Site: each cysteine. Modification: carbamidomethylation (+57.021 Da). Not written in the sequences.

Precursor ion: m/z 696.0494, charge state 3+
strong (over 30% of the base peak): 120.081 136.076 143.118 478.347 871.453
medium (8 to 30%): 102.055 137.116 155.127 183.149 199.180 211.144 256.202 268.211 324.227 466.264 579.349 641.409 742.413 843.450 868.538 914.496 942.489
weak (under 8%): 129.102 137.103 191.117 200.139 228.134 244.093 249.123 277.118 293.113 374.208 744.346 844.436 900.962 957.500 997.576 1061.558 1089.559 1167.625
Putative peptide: VR(+10)AEIYEAFENIYPILK(+8), 99%
PTMs: a heavy SILAC label on R2 and a heavy SILAC label on K17
Molecular formula: C86[13C]12H150N16[15N]6O27
Calculated monoisotopic mass: 2085.1265 Da
Precursor error: -0.1 ppm
Bonds covered: 11 of 16
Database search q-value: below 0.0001
Protein match: TATA-box-binding protein (TBP, P20226)
Position in protein: 317-333
Taxon: Homo sapiens
Observed mass: 2085.126 Da
Stretches of unproven order: V1-E4, N11-I12, P14-I15
Fragment matches: imm E = 102.06 | imm F = 120.08 | imm Y = 136.08 | y1-18 = 137.12 | y1 = 155.13 | int(PI-28) = 183.15 | int(NI-28) = 200.14 | int(PI) = 211.14 | int(NI) = 228.13 | int(EN) = 244.09 | int(FE-28) = 249.12 | y2 = 268.21 | int(FE) = 277.12 | int(YE) = 293.11 | int(PIL) = 324.23 | int(IYP) = 374.21 | b4 = 466.26 | y4 = 478.35 | b5 = 579.35 | y5 = 641.41 | b6 = 742.41 | y7 = 868.54 | b7 = 871.45 | b15-18^2 = 900.96 | a8 = 914.50 | b8 = 942.49 | b16-18^2 = 957.50 | y8 = 997.58 | a9 = 1061.56 | b9 = 1089.56

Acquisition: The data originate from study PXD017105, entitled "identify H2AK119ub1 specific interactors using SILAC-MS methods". The sample was prepared from Homo sapiens. The study seeks nuclear proteins that bind specifically to nucleosomes carrying H2A lysine 119 monoubiquitination. Immobilised unmodified H2A or H2AK119ub1 mononucleosomes were incubated with SILAC light or heavy 293T nuclear extracts, and the pull-downs were combined and analysed in forward and label-swapped reverse experiments, each in duplicate. Conditions of this sample: strain: HEK293T; material: nuclear extract pull-down; extract: mononucleosome pull-down, in-gel digest; bait: H2AK119ub1 mononucleosome and unmodified H2A mononucleosome mixed. Digested with trypsin. For these measurements the instrument was Q Exactive and fragmentation was done by HCD.